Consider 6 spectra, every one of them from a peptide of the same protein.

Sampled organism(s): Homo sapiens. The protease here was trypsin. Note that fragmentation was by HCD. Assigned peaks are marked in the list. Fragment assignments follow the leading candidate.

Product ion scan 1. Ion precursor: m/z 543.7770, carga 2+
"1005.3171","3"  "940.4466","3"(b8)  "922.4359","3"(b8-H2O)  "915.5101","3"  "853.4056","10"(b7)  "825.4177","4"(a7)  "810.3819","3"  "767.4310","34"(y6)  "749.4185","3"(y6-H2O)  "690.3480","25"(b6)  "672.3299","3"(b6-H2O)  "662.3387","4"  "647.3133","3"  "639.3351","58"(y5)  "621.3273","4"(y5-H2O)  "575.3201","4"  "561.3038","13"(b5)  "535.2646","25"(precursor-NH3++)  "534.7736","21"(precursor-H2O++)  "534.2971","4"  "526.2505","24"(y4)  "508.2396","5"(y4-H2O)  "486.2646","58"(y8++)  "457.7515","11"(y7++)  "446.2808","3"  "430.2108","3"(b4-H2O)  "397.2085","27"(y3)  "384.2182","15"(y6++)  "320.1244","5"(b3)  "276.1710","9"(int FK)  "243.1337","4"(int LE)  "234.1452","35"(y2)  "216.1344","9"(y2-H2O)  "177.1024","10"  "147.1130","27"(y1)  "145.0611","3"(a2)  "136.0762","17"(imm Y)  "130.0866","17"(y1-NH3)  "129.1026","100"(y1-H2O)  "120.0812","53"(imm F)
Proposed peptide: DGFKLEYSK
Chance of being right: 99%

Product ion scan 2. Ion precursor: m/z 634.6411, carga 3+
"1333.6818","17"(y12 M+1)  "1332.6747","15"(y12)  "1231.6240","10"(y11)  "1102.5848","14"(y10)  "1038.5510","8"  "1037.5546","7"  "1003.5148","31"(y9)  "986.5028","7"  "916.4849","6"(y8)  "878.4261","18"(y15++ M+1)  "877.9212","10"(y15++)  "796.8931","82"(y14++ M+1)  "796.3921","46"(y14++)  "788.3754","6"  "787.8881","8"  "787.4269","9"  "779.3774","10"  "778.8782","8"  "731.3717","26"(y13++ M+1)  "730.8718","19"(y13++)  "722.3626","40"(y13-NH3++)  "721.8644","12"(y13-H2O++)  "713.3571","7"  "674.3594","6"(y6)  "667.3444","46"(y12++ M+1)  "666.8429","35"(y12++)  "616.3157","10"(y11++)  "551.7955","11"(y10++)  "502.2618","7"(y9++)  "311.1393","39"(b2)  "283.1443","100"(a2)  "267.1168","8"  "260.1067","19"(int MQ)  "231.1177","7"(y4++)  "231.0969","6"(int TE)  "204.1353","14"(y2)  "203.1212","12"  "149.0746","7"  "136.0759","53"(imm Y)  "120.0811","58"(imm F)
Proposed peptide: FYMQTEVSELRGQEGK
Chance of being right: 99%

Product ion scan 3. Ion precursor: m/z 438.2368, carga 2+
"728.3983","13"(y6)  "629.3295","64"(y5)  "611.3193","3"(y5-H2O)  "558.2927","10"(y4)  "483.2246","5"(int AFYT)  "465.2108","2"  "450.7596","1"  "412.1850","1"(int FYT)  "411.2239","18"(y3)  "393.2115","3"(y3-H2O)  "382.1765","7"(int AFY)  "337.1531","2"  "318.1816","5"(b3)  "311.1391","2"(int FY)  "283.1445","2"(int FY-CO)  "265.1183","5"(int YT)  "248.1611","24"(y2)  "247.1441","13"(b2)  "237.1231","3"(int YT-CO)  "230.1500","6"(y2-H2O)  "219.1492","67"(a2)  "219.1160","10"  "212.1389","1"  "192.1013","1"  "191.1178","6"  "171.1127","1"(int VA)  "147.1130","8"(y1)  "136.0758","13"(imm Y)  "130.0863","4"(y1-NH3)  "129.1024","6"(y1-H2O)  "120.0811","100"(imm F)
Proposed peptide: FVAFYTK
Chance of being right: 99%

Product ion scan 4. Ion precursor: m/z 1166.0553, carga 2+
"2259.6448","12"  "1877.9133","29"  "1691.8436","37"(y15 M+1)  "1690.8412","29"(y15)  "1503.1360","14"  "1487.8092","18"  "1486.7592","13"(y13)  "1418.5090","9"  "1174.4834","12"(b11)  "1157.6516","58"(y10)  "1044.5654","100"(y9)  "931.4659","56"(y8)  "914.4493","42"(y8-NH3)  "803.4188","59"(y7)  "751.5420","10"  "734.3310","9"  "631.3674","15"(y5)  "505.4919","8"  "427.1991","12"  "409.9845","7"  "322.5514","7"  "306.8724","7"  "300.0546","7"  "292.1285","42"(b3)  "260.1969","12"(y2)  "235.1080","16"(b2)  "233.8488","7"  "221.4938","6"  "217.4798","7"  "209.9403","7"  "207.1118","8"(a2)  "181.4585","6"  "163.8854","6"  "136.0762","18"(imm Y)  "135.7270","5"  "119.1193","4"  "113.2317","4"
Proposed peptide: YAGYGEGFDDVIIQGDLEELK
Chance of being right: 99%

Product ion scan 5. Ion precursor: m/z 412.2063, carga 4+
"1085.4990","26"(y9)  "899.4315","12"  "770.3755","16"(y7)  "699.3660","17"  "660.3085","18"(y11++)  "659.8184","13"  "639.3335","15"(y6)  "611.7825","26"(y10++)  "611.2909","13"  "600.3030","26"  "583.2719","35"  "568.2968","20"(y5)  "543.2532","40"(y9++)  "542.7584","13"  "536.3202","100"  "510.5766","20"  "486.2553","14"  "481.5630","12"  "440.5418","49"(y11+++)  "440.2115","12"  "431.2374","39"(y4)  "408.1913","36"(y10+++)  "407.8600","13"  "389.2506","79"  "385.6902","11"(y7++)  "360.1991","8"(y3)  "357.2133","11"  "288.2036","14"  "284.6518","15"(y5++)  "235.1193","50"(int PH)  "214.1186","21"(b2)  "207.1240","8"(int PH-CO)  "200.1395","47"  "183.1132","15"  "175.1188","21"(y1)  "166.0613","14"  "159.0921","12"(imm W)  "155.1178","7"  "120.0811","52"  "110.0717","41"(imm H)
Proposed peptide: VNIPHWQ[+0.9840]MAHAQGR
Chance of being right: 98%

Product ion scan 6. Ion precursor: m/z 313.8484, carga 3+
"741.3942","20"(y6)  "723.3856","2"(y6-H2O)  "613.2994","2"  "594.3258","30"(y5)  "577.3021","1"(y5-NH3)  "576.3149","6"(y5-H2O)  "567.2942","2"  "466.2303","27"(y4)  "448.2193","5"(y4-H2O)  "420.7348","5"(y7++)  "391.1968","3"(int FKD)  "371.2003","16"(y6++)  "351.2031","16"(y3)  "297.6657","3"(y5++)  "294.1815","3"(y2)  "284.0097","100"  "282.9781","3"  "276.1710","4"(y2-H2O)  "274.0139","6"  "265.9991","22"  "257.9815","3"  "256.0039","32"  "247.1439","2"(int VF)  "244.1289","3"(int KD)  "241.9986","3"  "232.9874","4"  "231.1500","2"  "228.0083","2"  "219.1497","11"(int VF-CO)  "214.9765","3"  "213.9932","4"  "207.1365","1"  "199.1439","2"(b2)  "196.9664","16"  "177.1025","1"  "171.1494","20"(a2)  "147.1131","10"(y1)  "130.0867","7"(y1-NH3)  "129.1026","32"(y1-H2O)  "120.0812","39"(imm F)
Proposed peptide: VVFKDGFK
Chance of being right: 99%

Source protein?
Apoptosis-inducing factor 3 (AIFM3, Q96NN9).

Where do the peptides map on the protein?
VVFKDGFK (280-287), DGFKLEYSK (284-292), FYMQTEVSELRGQEGK (391-406), VNIPHWQMAHAQGR (481-494), YAGYGEGFDDVIIQGDLEELK (524-544), FVAFYTK (545-551).

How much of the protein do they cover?
71 out of 605 residues (12%).